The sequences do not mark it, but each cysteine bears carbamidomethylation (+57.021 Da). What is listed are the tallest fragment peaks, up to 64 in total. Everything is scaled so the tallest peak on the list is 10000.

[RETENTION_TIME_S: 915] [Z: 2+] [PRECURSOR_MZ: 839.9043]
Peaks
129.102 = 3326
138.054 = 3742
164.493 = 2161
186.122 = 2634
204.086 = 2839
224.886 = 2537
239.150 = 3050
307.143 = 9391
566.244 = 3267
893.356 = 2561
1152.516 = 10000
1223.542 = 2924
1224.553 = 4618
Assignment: GKAGAAAGGSAASGVCVCK (confidence 0.90)
Modifications: only the fixed ones
Formula: C66H115N23O24S2
Matched intensity: 65%
Bond coverage: 5 of 18
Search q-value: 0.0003
Species: Canis lupus
Order not shown by the fragments: G1-K2, A3-A6, G8-V15, C16-V17, C18-K19
Labelled peaks: 129.102 = y1-H2O | 186.122 = b2 | 239.150 = b3-H2O | 307.143 = y2 | 566.244 = y4 | 1152.516 = y12 | 1223.542 = y13

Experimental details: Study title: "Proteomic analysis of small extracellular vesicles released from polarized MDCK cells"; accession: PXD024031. Origin (species): Canis lupus familiaris. Sample details: strain: MDCK; material: small extracellular vesicles (100,000 g pellet) from conditioned medium; medium: culture medium without fetal bovine serum. The proteins underwent trypsin digestion. Instrument: Q Exactive.